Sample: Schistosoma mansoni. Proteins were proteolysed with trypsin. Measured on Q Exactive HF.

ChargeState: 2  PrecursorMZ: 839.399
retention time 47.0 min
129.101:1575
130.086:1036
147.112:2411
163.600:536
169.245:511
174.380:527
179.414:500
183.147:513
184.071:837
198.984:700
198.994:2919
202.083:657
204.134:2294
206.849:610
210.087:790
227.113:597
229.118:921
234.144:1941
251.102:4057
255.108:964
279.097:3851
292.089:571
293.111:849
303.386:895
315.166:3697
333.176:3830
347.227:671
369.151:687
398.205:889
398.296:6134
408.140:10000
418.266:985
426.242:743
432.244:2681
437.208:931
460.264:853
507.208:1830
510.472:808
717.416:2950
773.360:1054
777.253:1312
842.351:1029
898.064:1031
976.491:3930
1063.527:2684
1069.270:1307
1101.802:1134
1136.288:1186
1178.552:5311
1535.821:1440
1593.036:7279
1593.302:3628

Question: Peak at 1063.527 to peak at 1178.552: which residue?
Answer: The interval measures 115.025 and matches aspartate (D), residue mass 115.027.

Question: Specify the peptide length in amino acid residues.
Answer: It contains 19 residues.

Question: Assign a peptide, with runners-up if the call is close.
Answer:
#1 GGSAGGLDSGSN(+0.98)GIEALSK	0.95

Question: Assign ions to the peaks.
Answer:
129.101  y1-H2O
130.086  y1-NH3
147.112  y1
184.071  b3-H2O
202.083  b3
234.144  y2
255.108  b4-H2O
347.227  y3
369.151  b6-H2O
418.266  y4
717.416  y7
976.491  y10
1063.527  y11
1178.552  y12